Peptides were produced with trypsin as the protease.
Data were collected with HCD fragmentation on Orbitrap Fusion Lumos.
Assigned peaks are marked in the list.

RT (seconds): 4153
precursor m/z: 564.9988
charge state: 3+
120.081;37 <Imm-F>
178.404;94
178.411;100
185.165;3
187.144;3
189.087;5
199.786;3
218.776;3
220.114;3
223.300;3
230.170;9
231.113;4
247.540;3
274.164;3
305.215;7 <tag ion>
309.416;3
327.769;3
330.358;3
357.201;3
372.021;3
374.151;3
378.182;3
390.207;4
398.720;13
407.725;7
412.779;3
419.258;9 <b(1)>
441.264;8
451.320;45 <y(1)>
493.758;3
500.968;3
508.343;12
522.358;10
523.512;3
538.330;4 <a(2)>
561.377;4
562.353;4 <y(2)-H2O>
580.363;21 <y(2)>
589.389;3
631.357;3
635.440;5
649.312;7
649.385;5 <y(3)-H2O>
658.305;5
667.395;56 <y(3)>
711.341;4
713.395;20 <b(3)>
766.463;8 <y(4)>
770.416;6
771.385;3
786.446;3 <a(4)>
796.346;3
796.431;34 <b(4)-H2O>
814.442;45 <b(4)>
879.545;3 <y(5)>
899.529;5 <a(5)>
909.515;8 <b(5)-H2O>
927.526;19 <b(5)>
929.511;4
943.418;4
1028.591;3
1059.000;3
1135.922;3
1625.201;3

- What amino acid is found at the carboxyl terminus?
  K (lysine).

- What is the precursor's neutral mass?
  Computed: 1691.975 Da. Method: (m/z − 1.00728) × 3.

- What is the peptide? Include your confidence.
  1. [+304.2071]-NFFTLVSEK[+304.2071] (confident)

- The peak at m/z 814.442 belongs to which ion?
  The identity of the m/z 814.442 peak is b(4): the first 4 residues (NFFT), charge 1+.

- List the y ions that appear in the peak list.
  y1, y2, y3, y4 and y5.

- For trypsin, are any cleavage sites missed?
  No site was missed.

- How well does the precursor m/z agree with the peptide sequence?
  Referenced to the computed m/z of 564.9987, the error is +0.1 ppm.